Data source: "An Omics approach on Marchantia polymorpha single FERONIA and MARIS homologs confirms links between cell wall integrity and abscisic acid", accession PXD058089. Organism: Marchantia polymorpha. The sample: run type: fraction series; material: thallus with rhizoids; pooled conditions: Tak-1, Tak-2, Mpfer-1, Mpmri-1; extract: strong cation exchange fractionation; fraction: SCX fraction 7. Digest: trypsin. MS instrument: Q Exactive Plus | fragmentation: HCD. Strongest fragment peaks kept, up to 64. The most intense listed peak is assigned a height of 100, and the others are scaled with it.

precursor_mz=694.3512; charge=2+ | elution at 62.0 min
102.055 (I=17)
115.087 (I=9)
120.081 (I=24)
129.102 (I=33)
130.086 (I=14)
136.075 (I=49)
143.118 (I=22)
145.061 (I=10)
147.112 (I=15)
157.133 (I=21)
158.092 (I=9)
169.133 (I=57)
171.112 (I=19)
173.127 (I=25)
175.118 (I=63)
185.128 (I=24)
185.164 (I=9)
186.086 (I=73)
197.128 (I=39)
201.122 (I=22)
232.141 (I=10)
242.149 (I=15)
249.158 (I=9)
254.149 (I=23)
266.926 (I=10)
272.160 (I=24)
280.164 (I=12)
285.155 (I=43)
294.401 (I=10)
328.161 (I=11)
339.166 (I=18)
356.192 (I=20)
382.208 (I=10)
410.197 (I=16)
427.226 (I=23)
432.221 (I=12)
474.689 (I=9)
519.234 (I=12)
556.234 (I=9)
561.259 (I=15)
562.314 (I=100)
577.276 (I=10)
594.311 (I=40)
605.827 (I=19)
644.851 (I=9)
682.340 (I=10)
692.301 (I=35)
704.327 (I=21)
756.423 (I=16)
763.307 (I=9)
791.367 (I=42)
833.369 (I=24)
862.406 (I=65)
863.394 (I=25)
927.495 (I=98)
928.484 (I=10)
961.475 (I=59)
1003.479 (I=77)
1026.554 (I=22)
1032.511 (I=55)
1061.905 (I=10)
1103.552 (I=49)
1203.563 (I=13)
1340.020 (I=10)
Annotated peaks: y1 (175.118), y3 (432.221), y4 (561.259), y5 (692.301), y6 (791.367), y7 (862.406), y8 (961.475), y9 (1032.511), y10 (1103.552), b2 (186.086), b3 (285.155), b4 (356.192), b5 (427.226), b4-17 (339.166), a2 (158.092), VAA internal (242.149), imm(E) (102.055)
Assignment: ANVAAVAVMEQER 99%
PTMs: none; Chemical formula: C57H98N18O20S; Neutral mass: 1386.688 Da; Order not shown by the fragments: A1-N2, Q11-E12